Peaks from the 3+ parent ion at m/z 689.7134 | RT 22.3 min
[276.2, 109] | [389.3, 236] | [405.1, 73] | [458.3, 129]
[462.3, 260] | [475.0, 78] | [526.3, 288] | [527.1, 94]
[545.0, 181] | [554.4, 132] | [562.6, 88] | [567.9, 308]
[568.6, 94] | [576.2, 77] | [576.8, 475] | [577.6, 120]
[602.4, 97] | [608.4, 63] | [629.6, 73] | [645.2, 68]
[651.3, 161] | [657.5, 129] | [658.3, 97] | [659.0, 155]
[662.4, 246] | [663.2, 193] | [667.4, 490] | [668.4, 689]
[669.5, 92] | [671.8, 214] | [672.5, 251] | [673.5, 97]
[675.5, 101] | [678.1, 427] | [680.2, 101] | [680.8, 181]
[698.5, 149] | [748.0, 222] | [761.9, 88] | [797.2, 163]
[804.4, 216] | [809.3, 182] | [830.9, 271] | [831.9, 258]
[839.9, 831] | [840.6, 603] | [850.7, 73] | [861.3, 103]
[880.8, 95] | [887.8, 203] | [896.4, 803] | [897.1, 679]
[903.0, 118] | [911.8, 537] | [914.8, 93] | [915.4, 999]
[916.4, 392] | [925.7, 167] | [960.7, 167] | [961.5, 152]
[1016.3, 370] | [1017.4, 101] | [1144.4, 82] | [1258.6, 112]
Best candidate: M[+15.9949]KIALVHNQTPETLSVAAK
P(correct): 99%
Modified residues: oxidation on M1; Molecular formula: C90H155N25O28S; Precursor error: -0.5 ppm; Intensity explained: 47%; Backbone bonds with an ion: 12 of 18; Taxon: Trichococcus patagoniensis; Observed mass: 2066.118 Da; Stretches of unproven order: P11-L14, S15-A17, A18-K19
Assigned peaks: 915.4 -> y9+, 1016.3 -> y10+, 1144.4 -> y11+, 1258.6 -> y12+, 698.5 -> y13++, 748.0 -> y14++, 804.4 -> y15++, 839.9 -> y16++, 896.4 -> y17++, 960.7 -> y18++, 276.2 -> b2+, 389.3 -> b3+, 809.3 -> b7+, 405.1 -> b7++, 462.3 -> b8++, 526.3 -> b9++, 576.8 -> b10++, 797.2 -> b14++, 925.7 -> b17++, 567.9 -> b10-H2O++, 680.8 -> b12-H2O++, 458.3 -> y9++ or y5-NH3+, 916.4 -> y9+ isotope, 1017.4 -> y10+ isotope

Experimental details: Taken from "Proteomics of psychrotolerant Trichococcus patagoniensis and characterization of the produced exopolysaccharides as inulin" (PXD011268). The sample derives from Trichococcus patagoniensis. Conditions of this sample: strain: DSM 18806T; material: cells; treatment: growth at 30 °C; extract: French press lysate, in-gel tryptic digest; fraction: gel slice c. Proteolysis: trypsin. The instrument in this experiment was LTQ Orbitrap; ions were fragmented by CID. Fragments were measured at unit resolution, so match them within 0.5 m/z.